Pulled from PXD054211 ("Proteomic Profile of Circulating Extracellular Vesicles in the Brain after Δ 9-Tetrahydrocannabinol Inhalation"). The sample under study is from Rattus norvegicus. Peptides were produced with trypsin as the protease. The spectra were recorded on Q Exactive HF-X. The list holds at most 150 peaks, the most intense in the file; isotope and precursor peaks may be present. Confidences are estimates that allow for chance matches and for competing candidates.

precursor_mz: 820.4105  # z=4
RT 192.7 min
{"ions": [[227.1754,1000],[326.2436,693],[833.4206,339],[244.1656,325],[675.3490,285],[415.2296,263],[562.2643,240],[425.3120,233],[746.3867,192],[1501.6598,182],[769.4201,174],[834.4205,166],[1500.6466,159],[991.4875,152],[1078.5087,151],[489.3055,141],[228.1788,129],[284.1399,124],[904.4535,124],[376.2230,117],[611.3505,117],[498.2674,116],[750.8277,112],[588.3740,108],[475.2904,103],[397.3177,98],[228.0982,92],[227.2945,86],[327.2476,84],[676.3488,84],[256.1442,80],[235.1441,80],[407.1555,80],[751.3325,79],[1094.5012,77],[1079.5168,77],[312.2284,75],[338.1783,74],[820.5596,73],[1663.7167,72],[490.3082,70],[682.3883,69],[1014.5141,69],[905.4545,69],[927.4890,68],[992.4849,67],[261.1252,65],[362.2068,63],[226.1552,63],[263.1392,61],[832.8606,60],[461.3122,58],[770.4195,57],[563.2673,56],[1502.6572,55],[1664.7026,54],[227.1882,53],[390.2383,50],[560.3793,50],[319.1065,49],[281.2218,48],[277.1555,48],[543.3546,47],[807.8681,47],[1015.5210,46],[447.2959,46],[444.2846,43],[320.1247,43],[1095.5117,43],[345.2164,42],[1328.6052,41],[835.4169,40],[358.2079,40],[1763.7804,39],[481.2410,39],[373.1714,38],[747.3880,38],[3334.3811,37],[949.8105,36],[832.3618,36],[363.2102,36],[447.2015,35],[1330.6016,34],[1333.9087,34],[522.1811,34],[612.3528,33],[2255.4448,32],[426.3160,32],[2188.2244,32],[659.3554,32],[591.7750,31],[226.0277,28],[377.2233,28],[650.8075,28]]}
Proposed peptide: LLVVYPWTQRYFDSFGDLSSASAIM(ox)GNPK (confidence 0.99)
Mods: oxidation on M25
Chemical formula: C151H224N36O44S
Theoretical neutral mass: 3277.6118 Da
Bonds covered: 13 of 28
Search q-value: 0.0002
Measured neutral mass: 3277.613 Da
Order not shown by the fragments: P6-S19, P28-K29
Fragment ions:
244.1656 → y2
358.2079 → y3
415.2296 → y4
562.2643 → y5
675.3490 → y6
338.1783 → y6++
746.3867 → y7
833.4206 → y8
904.4535 → y9
991.4875 → y10
227.1754 → b2
326.2436 → b3
425.3120 → b4
588.3740 → b5
226.1552 → y2-H2O
498.2674 → y5-CH4SO
611.3505 → y6-CH4SO
682.3883 → y7-CH4SO
769.4201 → y8-CH4SO
927.4890 → y10-CH4SO
1014.5141 → y11-CH4SO
397.3177 → a4
560.3793 → a5
235.1441 → internal VY-CO
256.1442 → internal PW-CO
261.1252 → internal YP
263.1392 → internal VY
284.1399 → internal PW
312.2284 → internal LVV
319.1065 → internal M(ox)GN
320.1247 → internal FGD
362.2068 → internal VVY
373.1714 → internal GDLS
407.1555 → internal DSFG
447.2015 → internal YPW
475.2904 → internal LVVY
327.2476 → b3 isotope
426.3160 → b4 isotope
563.2673 → y5 isotope
612.3528 → y6-CH4SO isotope
676.3488 → y6 isotope
747.3880 → y7 isotope
770.4195 → y8-CH4SO isotope
834.4205 → y8 isotope
835.4169 → y8 2nd isotope
905.4545 → y9 isotope
992.4849 → y10 isotope
1015.5210 → y11-CH4SO isotope